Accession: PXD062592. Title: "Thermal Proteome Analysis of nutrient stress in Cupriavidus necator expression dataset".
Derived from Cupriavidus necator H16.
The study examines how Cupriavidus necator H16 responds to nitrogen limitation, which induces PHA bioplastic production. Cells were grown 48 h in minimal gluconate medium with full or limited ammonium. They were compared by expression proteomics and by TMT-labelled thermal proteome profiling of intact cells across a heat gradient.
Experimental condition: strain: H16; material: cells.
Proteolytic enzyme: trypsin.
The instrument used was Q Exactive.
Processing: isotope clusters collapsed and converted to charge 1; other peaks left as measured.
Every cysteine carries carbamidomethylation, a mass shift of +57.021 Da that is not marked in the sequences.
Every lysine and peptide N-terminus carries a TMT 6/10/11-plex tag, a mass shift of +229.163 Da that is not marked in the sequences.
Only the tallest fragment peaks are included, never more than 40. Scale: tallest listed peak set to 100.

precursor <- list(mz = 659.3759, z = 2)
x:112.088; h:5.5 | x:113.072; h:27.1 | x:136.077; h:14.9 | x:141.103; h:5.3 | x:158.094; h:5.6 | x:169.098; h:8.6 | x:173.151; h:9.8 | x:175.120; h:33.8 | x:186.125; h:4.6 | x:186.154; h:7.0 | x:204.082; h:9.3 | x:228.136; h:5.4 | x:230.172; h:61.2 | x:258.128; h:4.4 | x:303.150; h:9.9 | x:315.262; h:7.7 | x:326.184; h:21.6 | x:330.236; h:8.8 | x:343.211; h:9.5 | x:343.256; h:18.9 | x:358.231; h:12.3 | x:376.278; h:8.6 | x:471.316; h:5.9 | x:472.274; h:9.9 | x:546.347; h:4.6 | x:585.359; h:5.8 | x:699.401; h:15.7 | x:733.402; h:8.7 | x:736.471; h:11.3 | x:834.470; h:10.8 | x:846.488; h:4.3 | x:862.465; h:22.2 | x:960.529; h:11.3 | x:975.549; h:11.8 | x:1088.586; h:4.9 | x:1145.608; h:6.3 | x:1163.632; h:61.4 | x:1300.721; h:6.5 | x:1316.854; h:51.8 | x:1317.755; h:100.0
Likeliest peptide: QNLGGYLPAR
Estimated probability: 0.99
Modifications: only the fixed ones
Calculated monoisotopic mass: 1316.7404 Da
Mass error: -2.4 ppm
Intensity explained: 58%
Bond coverage: 7 of 9
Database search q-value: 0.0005
Organism: Cupriavidus necator
Precursor neutral mass: 1316.737 Da
Residues the ladder does not order: P8-A9
Annotated peaks: imm R-NH3 112.088 | imm Y 136.077 | y1-NH3 158.094 | y1 175.120 | int. LGG 228.136 | whole tag 230.172 | y3-NH3 326.184 | a1 330.236 | y3 343.211 | b1 358.231 | b2 472.274 | b3 585.359 | b5 699.401 | y7 733.402 | a6 834.470 | y8 846.488 | b6 862.465 | y9 960.529 | b7 975.549 | prec 1317.755